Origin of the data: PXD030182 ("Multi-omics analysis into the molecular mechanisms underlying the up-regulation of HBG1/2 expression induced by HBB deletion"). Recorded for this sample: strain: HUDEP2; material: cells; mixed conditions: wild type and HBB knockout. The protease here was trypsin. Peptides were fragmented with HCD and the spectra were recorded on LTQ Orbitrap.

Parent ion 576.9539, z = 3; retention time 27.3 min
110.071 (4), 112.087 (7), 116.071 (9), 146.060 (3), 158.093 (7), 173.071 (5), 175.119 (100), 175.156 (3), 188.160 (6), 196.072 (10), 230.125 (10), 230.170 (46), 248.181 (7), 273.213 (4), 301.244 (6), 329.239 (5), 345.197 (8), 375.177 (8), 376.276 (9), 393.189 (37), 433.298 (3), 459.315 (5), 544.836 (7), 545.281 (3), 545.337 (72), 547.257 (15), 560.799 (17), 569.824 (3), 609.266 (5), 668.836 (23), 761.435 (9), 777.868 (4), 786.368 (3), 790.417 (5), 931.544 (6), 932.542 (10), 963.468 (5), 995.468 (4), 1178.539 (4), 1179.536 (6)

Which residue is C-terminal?
Arginine, i.e. R.

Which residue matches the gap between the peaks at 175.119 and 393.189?
Gap 218.070: tryptophan (W) with dioxidation, residue mass 218.069.

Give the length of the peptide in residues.
Its length is 10 residues.

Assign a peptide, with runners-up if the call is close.
[TMT6plex]-DSDK[TMT6plex]TDTDW[Dioxidation]R
Probability: 0.90
Alternatives: none found

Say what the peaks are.
ion	m/z
y1	175.119
tag ion	230.170
y2	393.189
b8++	668.836
b6++	560.799
b3	547.257
y2-H2O	375.177
b1	345.197
y1-NH3	158.093
immonium R-NH3	112.087
K[TMT6plex]T internal	459.315
y4	609.266
b9++	777.868

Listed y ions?
y1, y2 and y4.

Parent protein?
Eukaryotic translation initiation factor 4B (EIF4B, P23588), residues 191 to 200.

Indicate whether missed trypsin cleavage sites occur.
No cut occurred after K4, so the count is 1.